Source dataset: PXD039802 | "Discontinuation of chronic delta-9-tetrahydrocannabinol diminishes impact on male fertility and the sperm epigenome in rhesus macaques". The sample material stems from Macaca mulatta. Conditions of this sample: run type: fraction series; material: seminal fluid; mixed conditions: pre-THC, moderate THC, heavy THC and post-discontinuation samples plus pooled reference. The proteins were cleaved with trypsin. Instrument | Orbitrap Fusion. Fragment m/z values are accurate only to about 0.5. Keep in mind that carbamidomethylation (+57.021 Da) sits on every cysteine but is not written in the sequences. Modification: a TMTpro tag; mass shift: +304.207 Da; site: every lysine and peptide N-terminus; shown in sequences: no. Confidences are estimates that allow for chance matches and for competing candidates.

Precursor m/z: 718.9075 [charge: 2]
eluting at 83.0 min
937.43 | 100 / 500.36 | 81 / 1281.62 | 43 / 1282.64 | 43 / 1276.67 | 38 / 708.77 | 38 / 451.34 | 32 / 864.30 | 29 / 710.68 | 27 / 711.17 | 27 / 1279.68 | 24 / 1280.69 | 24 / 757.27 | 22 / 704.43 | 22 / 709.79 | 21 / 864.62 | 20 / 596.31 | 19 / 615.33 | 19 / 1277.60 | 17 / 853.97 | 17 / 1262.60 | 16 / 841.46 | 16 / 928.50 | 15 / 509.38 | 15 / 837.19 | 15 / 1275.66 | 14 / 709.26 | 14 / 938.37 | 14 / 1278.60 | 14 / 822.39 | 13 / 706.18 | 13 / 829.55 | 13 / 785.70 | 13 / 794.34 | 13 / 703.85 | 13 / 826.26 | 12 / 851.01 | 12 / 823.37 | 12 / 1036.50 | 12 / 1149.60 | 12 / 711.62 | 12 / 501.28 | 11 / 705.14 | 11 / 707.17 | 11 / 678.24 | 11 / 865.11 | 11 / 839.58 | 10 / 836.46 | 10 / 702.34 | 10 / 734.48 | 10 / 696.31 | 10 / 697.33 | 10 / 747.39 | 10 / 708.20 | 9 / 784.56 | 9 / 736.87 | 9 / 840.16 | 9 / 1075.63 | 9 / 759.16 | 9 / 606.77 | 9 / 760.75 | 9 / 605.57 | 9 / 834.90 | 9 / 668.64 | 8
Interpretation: GFSPEDVLIR
How sure: near certain
PTMs: only the fixed ones; Molecular formula: C59[13C]7H106N14[15N]2O19; Calculated monoisotopic mass: 1435.7996 Da; Error: +0.6 ppm; Bond coverage: 8 of 9; Measured neutral mass: 1435.800 Da; Residues the ladder does not order: P4-E5
Marked peaks: {"500.36": "y4", "615.33": "y5", "841.46": "y7", "928.50": "y8", "1075.63": "y9", "509.38": "b2", "596.31": "b3", "822.39": "b5", "937.43": "b6", "1036.50": "b7", "1149.60": "b8", "1262.60": "b9", "501.28": "y4+i", "938.37": "b6+i"}